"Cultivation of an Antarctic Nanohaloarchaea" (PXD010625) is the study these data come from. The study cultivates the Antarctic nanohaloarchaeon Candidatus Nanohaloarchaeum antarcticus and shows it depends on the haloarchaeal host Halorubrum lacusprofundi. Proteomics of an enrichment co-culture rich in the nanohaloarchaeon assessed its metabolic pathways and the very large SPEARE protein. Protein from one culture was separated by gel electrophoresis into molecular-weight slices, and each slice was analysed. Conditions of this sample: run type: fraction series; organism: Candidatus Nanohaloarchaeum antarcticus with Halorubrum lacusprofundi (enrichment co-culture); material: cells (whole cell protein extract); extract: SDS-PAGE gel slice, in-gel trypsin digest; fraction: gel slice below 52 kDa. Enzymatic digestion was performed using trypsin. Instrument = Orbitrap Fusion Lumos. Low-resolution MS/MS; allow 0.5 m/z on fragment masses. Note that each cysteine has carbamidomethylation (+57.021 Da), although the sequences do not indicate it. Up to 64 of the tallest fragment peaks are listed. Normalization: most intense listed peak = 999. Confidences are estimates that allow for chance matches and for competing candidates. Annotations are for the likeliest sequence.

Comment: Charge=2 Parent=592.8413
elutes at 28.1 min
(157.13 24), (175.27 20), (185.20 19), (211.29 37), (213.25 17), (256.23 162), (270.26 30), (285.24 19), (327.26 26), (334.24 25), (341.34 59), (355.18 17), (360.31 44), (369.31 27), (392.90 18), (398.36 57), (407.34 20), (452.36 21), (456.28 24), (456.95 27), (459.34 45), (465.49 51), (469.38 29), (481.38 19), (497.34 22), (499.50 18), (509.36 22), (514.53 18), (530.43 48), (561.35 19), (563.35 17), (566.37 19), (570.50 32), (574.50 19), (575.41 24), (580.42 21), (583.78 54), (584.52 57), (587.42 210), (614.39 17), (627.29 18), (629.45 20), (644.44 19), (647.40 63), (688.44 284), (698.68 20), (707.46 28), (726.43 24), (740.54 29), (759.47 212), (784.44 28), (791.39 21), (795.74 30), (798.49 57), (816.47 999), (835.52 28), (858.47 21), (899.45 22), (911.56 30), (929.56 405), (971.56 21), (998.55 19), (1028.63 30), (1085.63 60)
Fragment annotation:
175.27 → y1 +R
360.31 → y3 +GQ
459.34 → y4 +V
530.43 → y5 +A
587.42 → y6 +G
688.44 → y7 +T
759.47 → y8 +A
816.47 → y9 +G
929.56 → y10 +L
465.49 → y10^2
1028.63 → y11 +V
1085.63 → y12 +G
256.23 → b3 +VGV
369.31 → b4 +L
497.34 → b6 +GA
726.43 → b9 +TGA
798.49 → y9-18
911.56 → y10-18
580.42 → b7-18
341.34 → a4
398.36 → a5
469.38 → a6
Suggested sequence: VGVLGATGAVGQR
Confidence in the match: firm, 99%
Modified residues: none
Theoretical neutral mass: 1183.6673 Da
Intensity explained: 73%
Bond coverage: 11 of 12
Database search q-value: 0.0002
Order not fixed by the main ion series: G11-Q12